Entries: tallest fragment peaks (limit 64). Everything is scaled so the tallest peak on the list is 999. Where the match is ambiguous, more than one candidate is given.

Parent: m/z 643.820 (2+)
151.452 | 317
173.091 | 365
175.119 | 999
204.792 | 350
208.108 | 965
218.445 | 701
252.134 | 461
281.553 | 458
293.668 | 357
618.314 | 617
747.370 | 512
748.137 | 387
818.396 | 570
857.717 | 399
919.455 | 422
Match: QPAATAESLQDR
Reliability: 90%
Competing matches: none
Mods: none | Formula: C52H87N17O21 | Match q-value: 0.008 | Protein match: 26S proteasome regulatory subunit RPN2 (KXV57_001633, A0A229WHI2) | Residues: 1061-1072 | Measured neutral mass: 1285.625 Da
Annotated peaks:
mz,ion
175.119,y_1
618.314,y_5
747.370,y_6
818.396,y_7
919.455,y_8
208.108,b_2-H2O
173.091,int AT

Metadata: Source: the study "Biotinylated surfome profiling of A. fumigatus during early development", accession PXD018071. Taxonomy: Aspergillus fumigatus CEA10. Recorded for this sample: strain: CEA10; extract: SDS buffer extract. Enzyme used for proteolysis: trypsin. MS used: Q Exactive HF.